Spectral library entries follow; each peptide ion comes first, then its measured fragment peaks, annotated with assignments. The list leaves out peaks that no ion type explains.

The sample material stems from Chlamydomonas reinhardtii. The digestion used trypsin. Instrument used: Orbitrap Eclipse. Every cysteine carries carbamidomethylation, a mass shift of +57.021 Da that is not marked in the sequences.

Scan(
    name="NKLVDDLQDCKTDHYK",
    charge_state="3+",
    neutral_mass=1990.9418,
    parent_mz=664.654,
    Mz=[225.135, 226.119, 243.145, 310.176, 330.130, 338.219, 339.203, 344.145, 356.229, 443.214, 447.235, 455.297, 467.216, 476.222, 562.261, 570.324, 626.641, 658.652, 658.981, 685.352, 702.815, 711.820, 760.329, 769.333, 773.365, 791.404, 809.862, 818.867, 841.891, 866.404, 875.409, 923.424, 951.435, 1041.522, 1066.462, 1177.492, 1194.521],
    RelativeIntensity=[8, 29, 27, 13, 8, 15, 10, 5, 28, 7, 19, 9, 3, 13, 3, 7, 8, 17, 55, 7, 5, 16, 4, 26, 7, 5, 8, 76, 7, 10, 100, 5, 9, 8, 14, 4, 5],
    ann=["b(2)-H2O", "b(2)-NH3", "b(2)", "y(2)", "VDD internal", "b(3)-H2O", "b(3)-NH3", "DDL internal", "b(3)", "LVDD internal", "y(3)", "b(4)", "y(7)-H2O(2+)", "y(7)(2+)", "y(4)", "b(5)", "y(15)(3+)", "parent-H2O(3+)", "parent-NH3(3+)", "b(6)", "y(11)-H2O(2+)", "y(11)(2+)", "y(12)-H2O(2+)", "y(12)(2+)", "b(13)(2+)", "y(6)", "y(13)-H2O(2+)", "y(13)(2+)", "b(14)(2+)", "y(14)-H2O(2+)", "y(14)(2+)", "b(15)(2+)", "y(7)", "b(9)", "y(8)", "y(9)-NH3", "y(9)"]
)
Confidence in the match: 99%